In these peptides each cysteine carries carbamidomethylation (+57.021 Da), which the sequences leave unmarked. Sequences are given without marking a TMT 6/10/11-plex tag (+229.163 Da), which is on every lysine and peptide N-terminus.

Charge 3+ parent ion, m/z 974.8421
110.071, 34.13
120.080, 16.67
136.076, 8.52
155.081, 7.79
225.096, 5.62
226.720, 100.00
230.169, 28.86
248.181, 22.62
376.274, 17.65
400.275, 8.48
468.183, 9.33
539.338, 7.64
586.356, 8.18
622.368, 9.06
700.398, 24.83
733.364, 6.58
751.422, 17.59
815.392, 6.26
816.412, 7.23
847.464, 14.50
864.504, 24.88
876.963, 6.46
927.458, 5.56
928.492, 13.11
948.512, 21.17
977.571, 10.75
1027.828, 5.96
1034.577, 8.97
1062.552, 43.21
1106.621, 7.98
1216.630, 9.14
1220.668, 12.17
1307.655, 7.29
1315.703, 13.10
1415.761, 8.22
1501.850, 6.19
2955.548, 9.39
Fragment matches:
  110.07 imm. H
  120.08 imm. F
  136.08 imm. Y
  155.08 int PG
  225.10 int SH
  230.17 cleaved tag
  376.27 y1
  400.28 b2
  468.18 int SHNE
  539.34 y2
  586.36 b3
  622.37 y3-CH4SO
  700.40 b4
  751.42 y4-CH4SO
  847.46 b5
  864.50 y5-CH4SO
  876.96 b14(2+)
  928.49 y5
  948.51 b6
  1062.55 b7
  1106.62 y7-CH4SO
  1216.63 b9
  1220.67 y8-CH4SO
  1315.70 b10
Call: GIWNFTNPGVVSHNEILEM(ox)YK
Estimated confidence: 99%
Close rivals: nothing close
PTMs: oxidation on M19
Calculated monoisotopic mass: 2921.5151 Da
Intensity explained: 64%
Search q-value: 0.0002
Order taken from the database: G1-I2, P8-G9, V11-N14, E15-I16, L17-M19

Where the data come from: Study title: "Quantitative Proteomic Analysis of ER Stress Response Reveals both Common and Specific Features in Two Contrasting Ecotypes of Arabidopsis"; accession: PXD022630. The origin of the sample is Arabidopsis thaliana. The study compares the proteome response to endoplasmic reticulum stress, induced by tunicamycin, in seedlings of two Arabidopsis ecotypes (Col and Ler) differing in stress sensitivity, with a bzip28 bzip60 double mutant in the Col background as a further control. Untreated and treated seedlings were analysed in three biological replicates using TMT isobaric labelling, so each run holds a mix of conditions. The sample: material: whole seedlings. Proteolysis: trypsin. Mass spectrometer Q Exactive, fragmentation HCD.